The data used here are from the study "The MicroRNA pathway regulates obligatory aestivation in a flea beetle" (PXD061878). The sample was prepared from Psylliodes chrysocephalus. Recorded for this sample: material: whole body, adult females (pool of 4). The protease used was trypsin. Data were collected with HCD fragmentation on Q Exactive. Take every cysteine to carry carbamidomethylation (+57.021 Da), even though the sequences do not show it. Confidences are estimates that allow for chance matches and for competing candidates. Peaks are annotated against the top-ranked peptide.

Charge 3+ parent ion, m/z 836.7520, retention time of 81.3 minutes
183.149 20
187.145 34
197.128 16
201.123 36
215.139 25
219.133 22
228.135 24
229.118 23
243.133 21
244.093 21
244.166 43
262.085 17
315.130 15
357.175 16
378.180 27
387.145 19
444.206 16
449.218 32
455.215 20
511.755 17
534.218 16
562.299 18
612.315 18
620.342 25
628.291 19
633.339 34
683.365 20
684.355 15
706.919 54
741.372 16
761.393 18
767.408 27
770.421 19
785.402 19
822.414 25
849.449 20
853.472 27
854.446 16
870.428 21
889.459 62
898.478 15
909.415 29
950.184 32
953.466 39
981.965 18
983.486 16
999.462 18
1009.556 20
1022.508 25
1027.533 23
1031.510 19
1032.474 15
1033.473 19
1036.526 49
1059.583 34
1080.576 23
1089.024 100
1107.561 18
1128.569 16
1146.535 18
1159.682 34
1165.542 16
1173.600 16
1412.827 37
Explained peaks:
mz,ion
219.133,y(2) +VT
628.291,b(6)
741.372,b(7) +I
870.428,b(8) +E
999.462,b(9) +E
1146.535,b(10) +F
822.414,b(14) 2+
953.466,b(16) 2+ +FD
981.965,b(17) 2+ +G
1031.510,b(18) 2+ +V
1089.024,b(19) 2+ +D
201.123,y(2)-H2O
1022.508,b(18)-H2O 2+
183.149,a(2)
444.206,int. NSIE
Top candidate: LPESNSIEEFKQQLFDGVDLVT
Conf.: 98%
Calculated mass: 2507.2431 Da | Precursor error: -3.6 ppm | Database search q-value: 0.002 | Protein match: Fatty acid synthase (PSYICH_LOCUS15116, A0A9P0DBQ1) | Protein positions: 29-50 | Taxon: Psylliodes chrysocephalus | Termini: one end was not made by the enzyme | Stretches of unproven order: L1-S6, K11-L14, F15-D16, V21-T22